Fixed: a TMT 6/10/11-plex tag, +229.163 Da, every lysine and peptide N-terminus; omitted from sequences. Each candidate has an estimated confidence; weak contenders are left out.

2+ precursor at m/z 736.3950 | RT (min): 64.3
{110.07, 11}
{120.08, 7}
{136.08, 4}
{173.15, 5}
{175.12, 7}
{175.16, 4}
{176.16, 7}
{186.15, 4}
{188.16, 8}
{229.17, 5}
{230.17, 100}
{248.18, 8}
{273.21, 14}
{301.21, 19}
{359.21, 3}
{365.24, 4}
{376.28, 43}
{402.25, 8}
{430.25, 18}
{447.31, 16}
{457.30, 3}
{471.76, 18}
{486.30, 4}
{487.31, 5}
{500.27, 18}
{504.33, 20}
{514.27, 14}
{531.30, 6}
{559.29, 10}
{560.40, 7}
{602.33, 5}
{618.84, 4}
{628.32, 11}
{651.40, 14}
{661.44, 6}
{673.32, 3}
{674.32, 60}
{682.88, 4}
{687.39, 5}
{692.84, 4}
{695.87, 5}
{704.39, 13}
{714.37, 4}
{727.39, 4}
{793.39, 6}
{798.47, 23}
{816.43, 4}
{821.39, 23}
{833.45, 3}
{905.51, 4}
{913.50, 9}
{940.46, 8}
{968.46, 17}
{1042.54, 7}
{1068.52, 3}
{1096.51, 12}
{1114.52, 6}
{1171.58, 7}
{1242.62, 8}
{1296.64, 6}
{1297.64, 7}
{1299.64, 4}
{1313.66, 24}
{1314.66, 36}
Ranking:
  AEEDFFQK, 0.99
Modified residues: only the fixed ones
Precursor mass error: -0.4 ppm
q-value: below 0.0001
Protein match: F-box only protein 30 (FBXO30, A0A9L0TE29)
Organism: Equus caballus
Observed mass: 1470.775 Da
Marked peaks: 120.08 imm. F, 230.17 intact tag, 273.21 a1, 301.21 b1, 376.28 y1, 402.25 a2, 430.25 b2, 487.31 y2-NH3, 504.33 y2, 531.30 a3, 559.29 b3, 651.40 y3, 674.32 b4, 727.39 p-H2O 2+, 793.39 a5, 798.47 y4, 821.39 b5, 913.50 y5, 940.46 a6, 968.46 b6, 1042.54 y6, 1068.52 a7, 1096.51 b7, 1171.58 y7

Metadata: Sample source (organism): Equus caballus. Snap-frozen gluteal muscle in RIPA buffer; FASP trypsin digest; C18 desalting; TMT10 labelling, pooled; OFFGEL fractionation into 12 fractions; EASY-nLC 1200 C18 nano-LC; Q Exactive HF-X, top 20 HCD. The sample: strain: Warmblood; material: gluteus medius muscle; mixed groups: myofibrillar myopathy and control horses in one TMT10 set; extract: RIPA buffer protein extract, tryptic peptides. For digestion, trypsin was used.